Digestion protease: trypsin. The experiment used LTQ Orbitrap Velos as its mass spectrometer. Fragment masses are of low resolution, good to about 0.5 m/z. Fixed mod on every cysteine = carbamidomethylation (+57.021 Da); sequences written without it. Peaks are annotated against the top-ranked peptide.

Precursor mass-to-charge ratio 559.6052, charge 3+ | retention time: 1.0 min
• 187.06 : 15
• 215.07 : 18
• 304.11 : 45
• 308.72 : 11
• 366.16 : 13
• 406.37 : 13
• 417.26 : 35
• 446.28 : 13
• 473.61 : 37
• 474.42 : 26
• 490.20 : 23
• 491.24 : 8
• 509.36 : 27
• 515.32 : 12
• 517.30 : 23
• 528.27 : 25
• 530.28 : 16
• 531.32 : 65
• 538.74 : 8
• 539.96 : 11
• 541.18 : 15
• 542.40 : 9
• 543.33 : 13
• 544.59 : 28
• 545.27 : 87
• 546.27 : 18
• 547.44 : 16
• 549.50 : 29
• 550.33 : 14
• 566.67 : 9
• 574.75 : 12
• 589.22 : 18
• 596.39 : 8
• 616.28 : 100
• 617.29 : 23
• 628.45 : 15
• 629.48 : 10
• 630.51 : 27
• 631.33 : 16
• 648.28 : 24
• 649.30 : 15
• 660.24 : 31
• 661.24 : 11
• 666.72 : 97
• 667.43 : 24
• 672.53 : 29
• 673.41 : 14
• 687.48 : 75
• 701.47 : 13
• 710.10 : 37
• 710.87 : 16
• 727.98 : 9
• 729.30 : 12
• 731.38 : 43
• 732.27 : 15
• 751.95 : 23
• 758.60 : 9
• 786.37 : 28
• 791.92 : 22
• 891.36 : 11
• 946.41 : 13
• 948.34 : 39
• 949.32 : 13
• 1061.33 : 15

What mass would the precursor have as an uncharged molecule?
1675.794 Da = 3 × (m/z − 1.00728).

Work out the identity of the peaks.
{"y2 +ER": 304.11, "y3 +L": 417.26, "y4 +Q": 545.27, "y5 +A": 616.28, "y5^2+": 308.72, "y6 +L": 729.30, "y7 +G": 786.37, "y8 +C": 946.41, "y8^2+": 473.61, "y9^2+ +A": 509.36, "b2 +IT": 215.07, "b5 +DMQ": 589.22, "b6 +A": 660.24, "b7 +A": 731.38, "b7^2+": 366.16, "b8 +C": 891.36, "b8^2+": 446.28, "b9 +G": 948.34, "b10 +L": 1061.33, "b10^2+": 531.32, "b11^2+ +A": 566.67, "b13^2+ +QL": 687.48, "b14^2+ +E": 751.95, "y4-17": 528.27, "a2": 187.06, "y4 M+1": 546.27, "y5 M+1": 617.29, "b6 M+1": 661.24, "b7 M+1": 732.27, "b9 M+1": 949.32}

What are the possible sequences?
#1 ITDMQAACGLAQLER (confidence 0.99)